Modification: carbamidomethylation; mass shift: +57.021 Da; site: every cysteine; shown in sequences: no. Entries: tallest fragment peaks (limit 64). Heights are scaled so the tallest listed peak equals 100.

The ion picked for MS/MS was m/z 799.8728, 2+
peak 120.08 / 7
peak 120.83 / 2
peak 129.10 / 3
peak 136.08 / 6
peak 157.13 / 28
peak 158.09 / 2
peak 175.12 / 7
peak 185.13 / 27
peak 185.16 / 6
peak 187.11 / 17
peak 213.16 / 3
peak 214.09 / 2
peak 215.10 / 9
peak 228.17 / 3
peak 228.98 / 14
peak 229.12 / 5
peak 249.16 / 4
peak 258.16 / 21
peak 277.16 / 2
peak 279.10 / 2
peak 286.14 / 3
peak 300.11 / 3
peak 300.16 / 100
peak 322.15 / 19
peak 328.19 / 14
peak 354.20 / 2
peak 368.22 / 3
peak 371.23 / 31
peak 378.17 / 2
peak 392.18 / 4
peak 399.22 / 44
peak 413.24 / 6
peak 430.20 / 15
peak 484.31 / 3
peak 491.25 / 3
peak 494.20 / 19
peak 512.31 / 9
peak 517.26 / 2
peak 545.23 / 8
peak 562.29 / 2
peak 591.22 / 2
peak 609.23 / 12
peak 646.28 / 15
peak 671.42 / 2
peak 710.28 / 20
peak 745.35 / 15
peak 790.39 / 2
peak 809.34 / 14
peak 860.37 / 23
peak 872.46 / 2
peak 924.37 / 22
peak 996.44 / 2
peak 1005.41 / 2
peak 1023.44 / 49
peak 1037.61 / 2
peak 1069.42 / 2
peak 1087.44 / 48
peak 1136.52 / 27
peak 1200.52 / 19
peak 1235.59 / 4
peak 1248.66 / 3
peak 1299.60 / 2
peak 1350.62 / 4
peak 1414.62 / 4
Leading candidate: ALDVIYDVTN(+0.98)GDM(+15.99)R 0.99
Theoretical neutral mass: 1597.7294 Da | Mass error: +1.0 ppm | Neutral mass: 1597.731 Da
Peak identities: 175.12 [y1] | 322.15 [y2] | 494.20 [y4] | 609.23 [y5] | 710.28 [y6] | 809.34 [y7] | 924.37 [y8] | 1087.44 [y9] | 1200.52 [y10] | 1299.60 [y11] | 1414.62 [y12] | 185.13 [b2] | 300.16 [b3] | 399.22 [b4] | 512.31 [b5] | 158.09 [y1-NH3] | 258.16 [y2-CH4SO] | 430.20 [y4-CH4SO] | 545.23 [y5-CH4SO] | 591.22 [y5-H2O] | 646.28 [y6-CH4SO] | 745.35 [y7-CH4SO] | 860.37 [y8-CH4SO] | 1023.44 [y9-CH4SO] | 1069.42 [y9-H2O] | 1136.52 [y10-CH4SO] | 1235.59 [y11-CH4SO] | 1350.62 [y12-CH4SO] | 157.13 [a2] | 371.23 [a4] | 484.31 [a5] | 185.16 [internal VI-CO] | 187.11 [internal DV-CO] | 213.16 [internal VI] | 215.10 [internal DV] | 229.12 [internal LD] | 249.16 [internal IY-CO] | 277.16 [internal IY] | 279.10 [internal YD] | 328.19 [internal LDV] | 378.17 [internal YDV] | 392.18 [internal IYD] | 491.25 [internal DVIY] | 136.08 [imm Y]

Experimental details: The sample: organism: Metallosphaera javensis; material: whole cells; treatment: none (host monoculture). Enzymatic digestion was performed using trypsin. Instrument = Orbitrap Exploris 480; fragmentation = HCD.